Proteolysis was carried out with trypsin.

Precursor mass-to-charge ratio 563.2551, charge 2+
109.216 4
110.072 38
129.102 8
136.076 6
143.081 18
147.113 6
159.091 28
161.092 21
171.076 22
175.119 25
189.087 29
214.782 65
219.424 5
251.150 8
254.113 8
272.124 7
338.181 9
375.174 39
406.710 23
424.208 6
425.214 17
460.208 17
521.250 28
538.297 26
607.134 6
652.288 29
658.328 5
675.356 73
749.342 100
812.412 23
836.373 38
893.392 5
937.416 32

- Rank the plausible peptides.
  TSTSPMGGTMR - 99%

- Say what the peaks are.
  175.119 y1; 521.250 y5; 652.288 y6; 749.342 y7; 375.174 y7++; 836.373 y8; 937.416 y9; 189.087 b2; 460.208 y9-H2O++; 171.076 b2-H2O; 272.124 b3-H2O; 161.092 a2
Likely also present: GAWHHISYR (2+, m/z 563.78): 338.181 y2; 425.214 y3; 538.297 y4; 675.356 y5; 812.412 y6